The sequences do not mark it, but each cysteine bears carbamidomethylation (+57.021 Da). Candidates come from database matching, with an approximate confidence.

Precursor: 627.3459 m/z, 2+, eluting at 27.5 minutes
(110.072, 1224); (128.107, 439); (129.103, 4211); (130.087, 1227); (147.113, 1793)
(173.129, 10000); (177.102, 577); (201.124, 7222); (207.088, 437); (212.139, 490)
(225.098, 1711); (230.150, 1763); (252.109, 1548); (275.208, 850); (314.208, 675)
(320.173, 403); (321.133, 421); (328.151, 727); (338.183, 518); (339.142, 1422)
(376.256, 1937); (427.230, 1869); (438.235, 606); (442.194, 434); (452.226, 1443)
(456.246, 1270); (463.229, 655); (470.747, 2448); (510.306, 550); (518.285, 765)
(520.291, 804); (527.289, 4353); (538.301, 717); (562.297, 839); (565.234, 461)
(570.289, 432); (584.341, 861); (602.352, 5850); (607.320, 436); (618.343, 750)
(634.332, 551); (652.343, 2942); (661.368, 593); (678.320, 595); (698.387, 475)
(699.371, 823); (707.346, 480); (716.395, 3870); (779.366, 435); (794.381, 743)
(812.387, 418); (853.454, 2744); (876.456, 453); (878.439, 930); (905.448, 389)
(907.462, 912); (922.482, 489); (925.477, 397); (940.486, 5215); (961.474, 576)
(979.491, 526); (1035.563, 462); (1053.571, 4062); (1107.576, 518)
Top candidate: TVISHNPETKK (0.99)
Elemental formula: C54H92N16O18
Calculated monoisotopic mass: 1252.6776 Da
Bond coverage: 8 of 10
Protein match: Large ribosomal subunit protein uL2 (RPL8, P62917)
Taxon: Homo sapiens
Observed mass: 1252.677 Da
Residues the ladder does not order: T1-V2, P7-E8
Ion assignments: 110.07 (imm(H)), 129.10 (y(1)-H2O), 130.09 (y(1)-NH3), 147.11 (y(1)), 173.13 (a(2)), 201.12 (b(2)), 207.09 (int(SH-H2O)), 212.14 (int(TK-H2O)), 225.10 (int(SH)), 230.15 (int(TK)), 252.11 (int(HN)), 275.21 (y(2)), 314.21 (b(3)), 320.17 (int(ISH-H2O)), 321.13 (int(SHN-H2O)), 328.15 (int(PET)), 338.18 (int(ISH)), 339.14 (int(SHN)), 376.26 (y(3)), 427.23 (y(7)²⁺), 442.19 (int(NPET)), 452.23 (int(ISHN)), 456.25 (int(PETK)), 470.75 (y(8)²⁺), 510.31 (a(5)), 518.29 (y(9)-H2O²⁺), 520.29 (b(5)-H2O), 527.29 (y(9)²⁺), 538.30 (b(5)), 584.34 (y(5)-H2O), 602.35 (y(5)), 618.34 (p-H2O²⁺), 634.33 (b(6)-H2O), 652.34 (b(6)), 698.39 (y(6)-H2O), 699.37 (y(6)-NH3), 716.40 (y(6)), 853.45 (y(7)), 878.44 (b(8)), 922.48 (y(8)-H2O), 940.49 (y(8)), 961.47 (b(9)-H2O), 979.49 (b(9)), 1035.56 (y(9)-H2O), 1053.57 (y(9)), 1107.58 (b(10))

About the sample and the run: Origin (species): Homo sapiens. Dissociation method: HCD.